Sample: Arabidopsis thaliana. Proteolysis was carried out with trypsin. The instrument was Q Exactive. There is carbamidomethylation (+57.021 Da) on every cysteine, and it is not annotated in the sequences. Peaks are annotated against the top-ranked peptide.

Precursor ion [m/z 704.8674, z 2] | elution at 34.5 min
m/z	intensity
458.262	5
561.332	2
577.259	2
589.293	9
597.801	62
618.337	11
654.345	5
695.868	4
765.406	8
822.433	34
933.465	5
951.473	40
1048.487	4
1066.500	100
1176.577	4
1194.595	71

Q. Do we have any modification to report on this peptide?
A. No, none to report.

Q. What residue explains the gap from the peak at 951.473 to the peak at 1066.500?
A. The distance between the peaks is 115.027, which fits the residue mass of aspartate (D), 115.027.

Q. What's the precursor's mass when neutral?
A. 1407.720 Da [(m/z − 1.00728) × 2].

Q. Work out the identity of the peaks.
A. y5 618.337 | y6 765.406 | y7 822.433 | y8 951.473 | y9 1066.500 | y10 1194.595 | y10^2+ 597.801 | y11^2+ 654.345 | b4 458.262 | y8-H2O 933.465 | y9-H2O 1048.487 | y10-H2O 1176.577 | y10-NH3^2+ 589.293 | prec-H2O^2+ 695.868

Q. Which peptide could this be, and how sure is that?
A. TIKDEGFGSLWR, 99%

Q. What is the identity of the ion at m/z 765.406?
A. The annotation at m/z 765.406 is y6, which stands for the last 6 residues (FGSLWR), charge 1+.

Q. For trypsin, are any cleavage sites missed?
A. 1 in total, after K3.

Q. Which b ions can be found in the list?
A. b4.

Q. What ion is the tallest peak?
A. The m/z 1066.500 peak is y9, meaning the last 9 residues (DEGFGSLWR), charge 1+.